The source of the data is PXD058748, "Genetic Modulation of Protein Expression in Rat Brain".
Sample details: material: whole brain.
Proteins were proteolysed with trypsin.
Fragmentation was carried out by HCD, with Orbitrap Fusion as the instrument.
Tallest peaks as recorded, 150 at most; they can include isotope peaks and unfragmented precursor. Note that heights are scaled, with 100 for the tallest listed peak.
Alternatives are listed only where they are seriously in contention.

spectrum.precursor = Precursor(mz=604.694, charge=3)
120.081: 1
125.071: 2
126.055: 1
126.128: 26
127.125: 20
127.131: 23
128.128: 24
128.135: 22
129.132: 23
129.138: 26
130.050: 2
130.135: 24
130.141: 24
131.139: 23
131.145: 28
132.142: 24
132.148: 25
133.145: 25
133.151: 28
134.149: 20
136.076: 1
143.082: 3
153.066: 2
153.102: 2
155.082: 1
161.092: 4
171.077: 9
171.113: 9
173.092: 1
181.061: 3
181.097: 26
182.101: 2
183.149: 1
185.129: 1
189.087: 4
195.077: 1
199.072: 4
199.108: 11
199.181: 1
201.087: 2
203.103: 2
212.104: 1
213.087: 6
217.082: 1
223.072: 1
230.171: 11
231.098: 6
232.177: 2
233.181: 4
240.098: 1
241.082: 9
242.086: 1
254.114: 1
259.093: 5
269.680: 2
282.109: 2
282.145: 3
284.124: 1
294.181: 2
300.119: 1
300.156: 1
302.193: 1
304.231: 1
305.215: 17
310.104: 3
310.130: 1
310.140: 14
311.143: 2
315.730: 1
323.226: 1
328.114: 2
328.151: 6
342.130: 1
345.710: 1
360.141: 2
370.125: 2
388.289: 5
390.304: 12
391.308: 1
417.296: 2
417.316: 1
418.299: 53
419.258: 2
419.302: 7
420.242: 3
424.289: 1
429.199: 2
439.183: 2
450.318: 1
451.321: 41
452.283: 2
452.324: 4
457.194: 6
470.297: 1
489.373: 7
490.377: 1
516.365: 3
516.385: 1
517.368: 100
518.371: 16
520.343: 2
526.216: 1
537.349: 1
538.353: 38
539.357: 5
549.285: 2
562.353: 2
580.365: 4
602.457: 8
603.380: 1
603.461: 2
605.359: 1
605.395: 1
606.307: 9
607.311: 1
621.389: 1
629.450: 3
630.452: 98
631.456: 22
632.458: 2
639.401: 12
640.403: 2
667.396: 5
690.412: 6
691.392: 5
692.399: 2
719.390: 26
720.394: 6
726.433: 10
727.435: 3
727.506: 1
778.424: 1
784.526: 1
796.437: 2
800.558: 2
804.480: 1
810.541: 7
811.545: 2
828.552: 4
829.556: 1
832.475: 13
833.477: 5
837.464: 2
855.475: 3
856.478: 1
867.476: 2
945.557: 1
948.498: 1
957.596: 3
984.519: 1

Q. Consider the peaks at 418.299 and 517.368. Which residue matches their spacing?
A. The spacing of 99.069 matches valine (V), whose residue mass is 99.068.

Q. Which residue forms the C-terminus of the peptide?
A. That is lysine (K).

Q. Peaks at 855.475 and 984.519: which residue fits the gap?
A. With a residue mass of 129.043, glutamate (E) matches the gap of 129.044.

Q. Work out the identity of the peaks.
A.
126.128	reporter ion
127.125	reporter ion
127.131	reporter ion
128.128	reporter ion
128.135	reporter ion
129.132	reporter ion
129.138	reporter ion
130.135	reporter ion
130.141	reporter ion
131.139	reporter ion
131.145	reporter ion
132.142	reporter ion
132.148	reporter ion
133.145	reporter ion
133.151	reporter ion
134.149	reporter ion
161.092	internal-ST-CO
171.077	internal-ST-H2O
171.113	internal-PT-CO
181.097	internal-PT-H2O
182.101	internal-PT-H2O M+1
189.087	internal-ST
199.072	internal-ES-H2O
199.108	internal-PT
203.103	internal-TE-CO
213.087	internal-TE-H2O
217.082	internal-ES
231.098	internal-TE
241.082	internal-EE-H2O
242.086	internal-EE-H2O M+1
259.093	internal-EE
269.680	y2^2+
305.215	intact tag
310.140	internal-PTE-H2O
311.143	internal-PTE-H2O M+1
328.151	internal-PTE
342.130	internal-TEE-H2O
360.141	internal-TEE
390.304	a1
391.308	a1 M+1
418.299	b1
419.302	b1 M+1
451.321	y1
452.324	y1 M+1
457.194	internal-PTEE
489.373	a2
490.377	a2 M+1
517.368	b2
518.371	b2 M+1
520.343	y2-H2O
538.353	y2
539.357	y2 M+1
602.457	a3
603.461	a3 M+1
621.389	y3-H2O
630.452	b3
631.456	b3 M+1
632.458	b3 M+2
639.401	y3
640.403	y3 M+1
726.433	y4
727.435	y4 M+1
727.506	b4
800.558	a5
810.541	b5-H2O
811.545	b5-H2O M+1
828.552	b5
829.556	b5 M+1
837.464	y5-H2O
855.475	y5
856.478	y5 M+1
957.596	b6
984.519	y6

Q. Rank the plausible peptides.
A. [TMTpro]-LVLPTEESTSK[TMTpro] [confident]

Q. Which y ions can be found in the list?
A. y1, y2, y3, y4, y5 and y6.

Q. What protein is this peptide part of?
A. von Willebrand factor A domain-containing protein 8 (Vwa8, A0A0G2K3W1), residues 1204 to 1214 (shared; other genes: 1).

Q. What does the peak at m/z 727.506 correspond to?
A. The peak at m/z 727.506 is b4: the first 4 residues (LVLP), charge 1+.

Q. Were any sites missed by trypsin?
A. Missed sites: 0.